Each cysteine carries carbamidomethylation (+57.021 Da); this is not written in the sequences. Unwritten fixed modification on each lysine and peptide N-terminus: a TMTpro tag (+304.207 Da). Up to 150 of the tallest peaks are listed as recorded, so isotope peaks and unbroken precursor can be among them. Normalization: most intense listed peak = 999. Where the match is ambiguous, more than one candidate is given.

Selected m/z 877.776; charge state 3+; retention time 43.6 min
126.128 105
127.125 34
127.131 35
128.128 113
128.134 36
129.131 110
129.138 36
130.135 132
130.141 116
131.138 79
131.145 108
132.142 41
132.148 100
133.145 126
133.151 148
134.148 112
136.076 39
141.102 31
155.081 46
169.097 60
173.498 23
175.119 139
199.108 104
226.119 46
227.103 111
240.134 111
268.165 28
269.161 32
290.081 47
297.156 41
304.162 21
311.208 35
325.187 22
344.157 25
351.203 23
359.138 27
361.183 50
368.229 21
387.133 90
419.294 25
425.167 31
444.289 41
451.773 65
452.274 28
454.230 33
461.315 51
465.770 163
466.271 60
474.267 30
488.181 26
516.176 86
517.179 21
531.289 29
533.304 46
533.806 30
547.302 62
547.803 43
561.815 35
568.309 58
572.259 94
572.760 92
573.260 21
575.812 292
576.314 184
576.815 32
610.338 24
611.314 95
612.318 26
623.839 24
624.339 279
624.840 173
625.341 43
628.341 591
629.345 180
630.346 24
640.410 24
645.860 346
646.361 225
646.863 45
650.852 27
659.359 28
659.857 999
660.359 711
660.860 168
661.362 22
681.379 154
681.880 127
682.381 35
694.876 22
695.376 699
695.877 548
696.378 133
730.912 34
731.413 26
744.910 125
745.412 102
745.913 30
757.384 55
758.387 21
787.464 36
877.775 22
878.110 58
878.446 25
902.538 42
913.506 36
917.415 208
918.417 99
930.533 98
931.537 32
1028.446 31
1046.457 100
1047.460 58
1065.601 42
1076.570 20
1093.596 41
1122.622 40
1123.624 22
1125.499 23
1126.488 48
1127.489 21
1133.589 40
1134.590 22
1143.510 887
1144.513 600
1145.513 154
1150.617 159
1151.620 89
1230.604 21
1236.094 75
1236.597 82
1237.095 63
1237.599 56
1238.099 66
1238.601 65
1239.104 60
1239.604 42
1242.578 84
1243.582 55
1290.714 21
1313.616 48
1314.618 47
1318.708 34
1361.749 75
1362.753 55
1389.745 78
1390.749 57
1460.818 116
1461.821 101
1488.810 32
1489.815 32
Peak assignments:
m/z 126.128: tag reporter
m/z 127.125: tag reporter
m/z 127.131: tag reporter
m/z 128.128: tag reporter
m/z 128.134: tag reporter
m/z 129.131: tag reporter
m/z 129.138: tag reporter
m/z 130.135: tag reporter
m/z 130.141: tag reporter
m/z 131.138: tag reporter
m/z 131.145: tag reporter
m/z 132.142: tag reporter
m/z 132.148: tag reporter
m/z 133.145: tag reporter
m/z 133.151: tag reporter
m/z 134.148: tag reporter
m/z 136.076: Y immonium
m/z 141.102: int. PA-CO
m/z 155.081: int. GP
m/z 169.097: int. PA
m/z 175.119: y1+
m/z 199.108: int. PE-CO
m/z 226.119: int. GPA
m/z 227.103: int. PE
m/z 240.134: int. PAA
m/z 268.165: int. AVP
m/z 290.081: int. EC
m/z 297.156: int. GPAA
m/z 304.162: y2+
m/z 325.187: int. PGLG
m/z 344.157: y3-NH3+
m/z 361.183: y3+
m/z 387.133: int. PEC
m/z 454.230: int. PGLGE
m/z 461.315: b1+
m/z 465.770: b6++
m/z 466.271: b6++ isotope
m/z 474.267: y4+
m/z 516.176: int. PECE
m/z 517.179: int. PECE isotope
m/z 531.289: y5+
m/z 547.302: b7++
m/z 547.803: b7++ isotope
m/z 572.259: y10++
m/z 572.760: y10++ isotope
m/z 573.260: y10++ 2nd isotope
m/z 575.812: b8++
m/z 576.314: b8++ isotope
m/z 576.815: b8++ 2nd isotope
m/z 611.314: y6-NH3+
m/z 612.318: y6-NH3+ isotope
m/z 624.339: b9++
m/z 624.840: b9++ isotope
m/z 625.341: b9++ 2nd isotope
m/z 628.341: y6+
m/z 629.345: y6+ isotope
m/z 630.346: y6+ 2nd isotope
m/z 640.410: b3-NH3+
m/z 650.852: b10-H2O++
m/z 659.857: b10++
m/z 660.359: b10++ isotope
m/z 660.860: b10++ 2nd isotope
m/z 661.362: b10++ 3rd isotope
m/z 695.376: b11++
m/z 695.877: b11++ isotope
m/z 696.378: b11++ 2nd isotope
m/z 744.910: b12++
m/z 745.412: b12++ isotope
m/z 745.913: b12++ 2nd isotope
m/z 757.384: y7+
m/z 758.387: y7+ isotope
m/z 877.775: precursor+++
m/z 878.110: precursor+++ isotope
m/z 878.446: precursor+++ 2nd isotope
m/z 902.538: a6+
m/z 913.506: b6-NH3+
m/z 917.415: y8+
m/z 918.417: y8+ isotope
m/z 930.533: b6+
m/z 931.537: b6+ isotope
m/z 1028.446: y9-H2O+
m/z 1046.457: y9+
m/z 1047.460: y9+ isotope
m/z 1065.601: a7+
m/z 1076.570: b7-NH3+
m/z 1093.596: b7+
m/z 1122.622: a8+
m/z 1123.624: a8+ isotope
m/z 1125.499: y10-H2O+
m/z 1126.488: y10-NH3+
m/z 1127.489: y10-NH3+ isotope
m/z 1133.589: b8-NH3+
m/z 1134.590: b8-NH3+ isotope
m/z 1143.510: y10+
m/z 1144.513: y10+ isotope
m/z 1145.513: y10+ 2nd isotope
m/z 1150.617: b8+
m/z 1151.620: b8+ isotope
m/z 1242.578: y11+
m/z 1243.582: y11+ isotope
m/z 1290.714: a10+
m/z 1313.616: y12+
m/z 1314.618: y12+ isotope
m/z 1318.708: b10+
m/z 1361.749: a11+
m/z 1362.753: a11+ isotope
m/z 1389.745: b11+
m/z 1390.749: b11+ isotope
m/z 1460.818: a12+
m/z 1461.821: a12+ isotope
m/z 1488.810: b12+
m/z 1489.815: b12+ isotope
Putative peptide: RPVSGEYGPAAVPECEPGLGER
Confidence: firm
Also possible: nothing close
Calculated monoisotopic mass: 2630.3083 Da; Bonds covered: 17 of 21; Protein match: Family with sequence similarity 169, member A (Fam169a, A0A8I6G2A6); Species: Rattus norvegicus; Order taken from the database: P2-E6

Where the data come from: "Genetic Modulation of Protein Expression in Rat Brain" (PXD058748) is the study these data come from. Taxon: Rattus norvegicus. The sample: material: whole brain. Proteins were digested with trypsin. Acquisition details: instrument Orbitrap Fusion, fragmentation HCD.